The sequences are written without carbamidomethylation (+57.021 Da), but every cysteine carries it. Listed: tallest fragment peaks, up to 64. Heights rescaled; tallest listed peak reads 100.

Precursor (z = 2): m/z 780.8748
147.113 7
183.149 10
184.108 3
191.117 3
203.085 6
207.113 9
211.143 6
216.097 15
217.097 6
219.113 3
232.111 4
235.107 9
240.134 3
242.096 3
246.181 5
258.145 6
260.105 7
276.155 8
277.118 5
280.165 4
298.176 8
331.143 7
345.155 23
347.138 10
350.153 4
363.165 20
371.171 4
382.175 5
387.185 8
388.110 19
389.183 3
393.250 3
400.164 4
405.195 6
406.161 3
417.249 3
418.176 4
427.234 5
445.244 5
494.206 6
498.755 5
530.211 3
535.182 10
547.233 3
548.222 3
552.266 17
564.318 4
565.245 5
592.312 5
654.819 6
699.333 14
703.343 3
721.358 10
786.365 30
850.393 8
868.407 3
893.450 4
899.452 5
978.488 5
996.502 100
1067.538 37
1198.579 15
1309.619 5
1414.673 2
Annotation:
| m/z | ion |
|---|---|
| 996.50 | y(8)+ |
| 1067.54 | y(9)+ |
| 786.37 | y(6)+ |
| 345.16 | b(3)-H2O+ |
| 363.17 | b(3)+ |
| 552.27 | y(4)+ |
| 1198.58 | y(10)+ |
| 216.10 | int SQ |
| 699.33 | y(5)+ |
| 347.14 | int SQM |
| 721.36 | int PISFFE |
| 183.15 | int PI-CO |
| 235.11 | b(2)+ |
| 207.11 | a(2)+ |
| 276.16 | y(2)+ |
| 387.19 | y(3)-H2O+ |
| 298.18 | int PIS |
| 331.14 | int QMA |
| 147.11 | y(1)+ |
| 260.11 | int QM |
| 654.82 | y(11)-H2O++ |
| 217.10 | b(2)-H2O+ |
| 203.09 | int MA |
| 405.20 | y(3)+ |
| 494.21 | b(4)+ |
| 211.14 | int PI |
| 258.15 | y(2)-H2O+ |
| 978.49 | y(8)-H2O+ |
| 592.31 | int PISFF |
| 899.45 | y(7)+ |
| 445.24 | int PISF |
| 498.76 | y(8)++ |
| 565.25 | b(5)+ |
| 1309.62 | y(11)-NH3+ |
| 382.18 | int SFF |
| 277.12 | int FE |
| 232.11 | int QM-CO |
| 280.17 | int PIS-H2O |
| 418.18 | int SQMA |
| 548.22 | b(5)-NH3+ |
| 547.23 | b(5)-H2O+ |
| 406.16 | int FEE |
Best candidate: FSQMAPISFFEEK
ID confidence: high
Alternative assignments: nothing close
PTMs: none
Formula: C73H105N15O21S
Monoisotopic mass: 1559.7330 Da
Bonds covered: 11 of 12
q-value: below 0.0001
Order not fixed by the main ion series: F1-S2

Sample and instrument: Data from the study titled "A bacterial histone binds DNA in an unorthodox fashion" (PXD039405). Recorded for this sample: organism: Bdellovibrio bacteriovorus; material: cells; extract: whole cell extract; method: Q Exactive, HCD, 120 min gradient. Digestion was done with trypsin. Ion dissociation was performed by HCD.